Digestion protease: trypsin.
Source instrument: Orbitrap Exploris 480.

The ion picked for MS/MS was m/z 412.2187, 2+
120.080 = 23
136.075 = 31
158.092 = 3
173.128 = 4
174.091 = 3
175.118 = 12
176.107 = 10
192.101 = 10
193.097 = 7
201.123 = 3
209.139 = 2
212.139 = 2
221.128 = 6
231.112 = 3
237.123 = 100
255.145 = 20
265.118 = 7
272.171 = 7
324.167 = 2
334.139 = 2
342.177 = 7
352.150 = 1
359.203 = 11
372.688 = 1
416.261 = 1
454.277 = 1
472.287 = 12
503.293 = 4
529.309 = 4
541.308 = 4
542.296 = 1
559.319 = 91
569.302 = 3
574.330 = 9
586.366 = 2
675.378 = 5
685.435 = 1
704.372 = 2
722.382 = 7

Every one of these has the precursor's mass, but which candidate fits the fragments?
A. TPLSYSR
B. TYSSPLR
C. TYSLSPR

The answer is C, TYSLSPR.

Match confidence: 99%
Ions assigned: 175.12 y1 +R; 272.17 y2 +P; 359.20 y3 +S; 472.29 y4 +L; 559.32 y5 +S; 722.38 y6 +Y; 265.12 b2 +TY; 352.15 b3 +S; 158.09 y1-NH3; 255.15 y2-NH3; 342.18 y3-NH3; 454.28 y4-H2O; 541.31 y5-H2O; 542.30 y5-NH3; 704.37 y6-H2O; 334.14 b3-H2O; 237.12 a2; 173.13 int(SL-CO); 201.12 int(SL); 136.08 Y immonium